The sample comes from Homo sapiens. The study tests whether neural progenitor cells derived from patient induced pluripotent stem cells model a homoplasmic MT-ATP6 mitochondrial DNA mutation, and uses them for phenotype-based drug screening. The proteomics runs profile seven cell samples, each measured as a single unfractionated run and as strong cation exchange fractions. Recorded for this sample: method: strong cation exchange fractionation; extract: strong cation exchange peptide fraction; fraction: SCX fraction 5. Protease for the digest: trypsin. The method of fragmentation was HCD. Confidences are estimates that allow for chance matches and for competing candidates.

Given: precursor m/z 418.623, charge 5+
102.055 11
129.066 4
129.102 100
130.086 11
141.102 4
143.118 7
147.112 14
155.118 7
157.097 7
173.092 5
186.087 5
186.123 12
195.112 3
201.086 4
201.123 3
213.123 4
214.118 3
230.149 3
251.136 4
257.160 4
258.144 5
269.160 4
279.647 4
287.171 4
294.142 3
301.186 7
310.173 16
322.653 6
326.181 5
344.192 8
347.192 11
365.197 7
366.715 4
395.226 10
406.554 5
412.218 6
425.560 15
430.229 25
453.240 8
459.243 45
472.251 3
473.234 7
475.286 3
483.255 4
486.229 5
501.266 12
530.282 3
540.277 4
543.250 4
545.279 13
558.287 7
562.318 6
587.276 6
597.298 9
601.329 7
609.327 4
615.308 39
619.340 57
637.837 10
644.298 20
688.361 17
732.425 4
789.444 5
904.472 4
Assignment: KTAEAGGVTGKGQDGIGSKAEK - very strong, 99%
Modified residues: none | Calculated monoisotopic mass: 2088.0811 Da | Matched intensity: 85% | Bonds covered: 18 of 21 | Source protein: Poly [ADP-ribose] polymerase 1 (PARP1, P09874) | Protein positions: 87-108 | Order not fixed by the main ion series: K1-T2, G12-Q13, A20-E21
Interpreted peaks: Imm-E = 102.055, AG internal = 129.066, y(1)-H2O = 129.102, y(1)-NH3 = 130.086, y(1) = 147.112, GV internal = 157.097, TA internal = 173.092, GQ internal = 186.087, GK internal = 186.123, AE internal = 201.086, VT internal = 201.123, b(2)-NH3 = 213.123, GGV internal = 214.118, b(2) = 230.149, b(5)²⁺ = 251.136, y(2)-H2O = 258.144, TGK-H2O internal = 269.160, b(6)²⁺ = 279.647, TGK internal = 287.171, b(3) = 301.186, y(6)²⁺ = 310.173, TGKG internal = 344.192, y(3) = 347.192, y(7)²⁺ = 366.715, y(8)²⁺ = 395.226, y(12)³⁺ = 406.554, b(4)-H2O = 412.218, y(13)³⁺ = 425.560, b(4) = 430.229, y(14)³⁺ = 459.243, y(4) = 475.286, b(5)-H2O = 483.255, b(5) = 501.266, y(17)³⁺ = 530.282, b(6)-H2O = 540.277, y(11)²⁺ = 545.279, b(6) = 558.287, y(5) = 562.318, b(7)-H2O = 597.298, y(6)-H2O = 601.329, y(12)²⁺ = 609.327, b(7) = 615.308, y(6) = 619.340, y(13)²⁺ = 637.837, y(14)²⁺ = 688.361, y(7) = 732.425, y(8) = 789.444, y(9) = 904.472